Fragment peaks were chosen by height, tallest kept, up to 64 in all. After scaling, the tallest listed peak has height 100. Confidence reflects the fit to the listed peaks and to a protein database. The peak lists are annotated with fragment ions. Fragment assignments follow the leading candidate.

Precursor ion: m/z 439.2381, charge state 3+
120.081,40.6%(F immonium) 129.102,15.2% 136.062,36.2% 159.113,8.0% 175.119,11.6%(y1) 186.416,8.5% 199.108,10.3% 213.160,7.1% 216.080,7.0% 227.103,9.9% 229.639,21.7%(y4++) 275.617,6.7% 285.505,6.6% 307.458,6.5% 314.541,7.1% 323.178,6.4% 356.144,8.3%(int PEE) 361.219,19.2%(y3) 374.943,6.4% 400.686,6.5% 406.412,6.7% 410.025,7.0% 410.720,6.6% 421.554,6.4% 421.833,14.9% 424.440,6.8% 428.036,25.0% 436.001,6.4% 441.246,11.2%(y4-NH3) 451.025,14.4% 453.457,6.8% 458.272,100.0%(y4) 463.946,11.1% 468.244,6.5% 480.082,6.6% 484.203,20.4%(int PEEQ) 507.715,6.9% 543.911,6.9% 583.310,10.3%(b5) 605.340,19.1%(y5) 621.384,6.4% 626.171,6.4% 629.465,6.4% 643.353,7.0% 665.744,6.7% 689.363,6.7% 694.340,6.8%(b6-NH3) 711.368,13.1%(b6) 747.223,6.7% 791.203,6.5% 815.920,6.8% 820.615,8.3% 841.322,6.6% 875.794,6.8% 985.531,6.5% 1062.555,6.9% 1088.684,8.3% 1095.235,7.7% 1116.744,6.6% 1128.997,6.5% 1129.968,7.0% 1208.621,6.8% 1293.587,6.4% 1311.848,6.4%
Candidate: KVPEEQFPSVR (firm)
Mods: none
Elemental formula: C59H94N16O18
Monoisotopic mass: 1314.6932 Da
Mass error: -0.6 ppm
Explained intensity: 39%
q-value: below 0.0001
Protein match: Alpha-amylase (CHLRE_08g362450v5, A0A2K3DGK5)
Measured neutral mass: 1314.692 Da

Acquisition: Species sampled: Chlamydomonas reinhardtii. Sample details: material: soluble secretome of mating gametes; extract: SDS-PAGE gel slice, tryptic digest. The digest was prepared with trypsin. The instrument used was Orbitrap Fusion.